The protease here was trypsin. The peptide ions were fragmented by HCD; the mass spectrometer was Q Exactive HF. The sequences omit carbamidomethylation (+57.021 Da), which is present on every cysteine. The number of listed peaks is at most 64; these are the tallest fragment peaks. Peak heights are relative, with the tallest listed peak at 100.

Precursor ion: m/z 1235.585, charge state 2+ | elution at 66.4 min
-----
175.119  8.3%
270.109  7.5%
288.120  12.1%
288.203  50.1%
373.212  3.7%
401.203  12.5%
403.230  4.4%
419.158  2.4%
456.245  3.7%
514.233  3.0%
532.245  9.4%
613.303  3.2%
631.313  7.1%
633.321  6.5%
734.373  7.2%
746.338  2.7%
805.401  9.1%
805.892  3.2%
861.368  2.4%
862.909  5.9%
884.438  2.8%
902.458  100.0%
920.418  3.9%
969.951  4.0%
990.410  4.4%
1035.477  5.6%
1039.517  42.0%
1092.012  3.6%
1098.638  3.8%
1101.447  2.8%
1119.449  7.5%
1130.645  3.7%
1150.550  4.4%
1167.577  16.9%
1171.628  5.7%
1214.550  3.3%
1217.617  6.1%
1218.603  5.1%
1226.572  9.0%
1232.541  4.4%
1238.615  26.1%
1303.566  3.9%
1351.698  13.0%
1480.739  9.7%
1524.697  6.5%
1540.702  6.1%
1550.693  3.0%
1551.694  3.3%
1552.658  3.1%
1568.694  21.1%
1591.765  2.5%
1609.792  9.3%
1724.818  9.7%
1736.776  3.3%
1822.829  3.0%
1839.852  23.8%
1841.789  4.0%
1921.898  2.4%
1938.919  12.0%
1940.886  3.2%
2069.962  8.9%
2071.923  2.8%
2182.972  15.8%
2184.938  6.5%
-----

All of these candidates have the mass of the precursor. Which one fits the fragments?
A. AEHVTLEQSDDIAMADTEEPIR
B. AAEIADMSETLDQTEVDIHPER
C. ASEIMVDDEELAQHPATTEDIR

The answer is C. Matched b and y ions: 4 for A, 4 for B and 35 for C.

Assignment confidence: 0.99
Ions assigned: y1 175.119; y2 288.203; y3 403.230; y5 633.321; y6 734.373; y7 805.401; y8 902.458; y9 1039.517; y10 1167.577; y11 1238.615; y12 1351.698; y13 1480.739; y14 1609.792; y15 1724.818; y15++ 862.909; y16 1839.852; y16++ 920.418; y17 1938.919; y18 2069.962; y18++ 1035.477; y19++ 1092.012; b3 288.120; b4 401.203; b5 532.245; b6 631.313; b7 746.338; b8 861.368; b9 990.410; b10 1119.449; b11 1232.541; b12 1303.566; b14 1568.694; b16 1736.776; b18++ 969.951; b20 2182.972; y8-H2O 884.438; y10-NH3 1150.550; y14-H2O 1591.765; y16-NH3 1822.829; y17-NH3 1921.898; b3-H2O 270.109; b5-H2O 514.233; b6-H2O 613.303; b10-H2O 1101.447; b14-H2O 1550.693; a4 373.212; a14 1540.702; precursor-H2O++ 1226.572; b14-H2O isotope 1551.694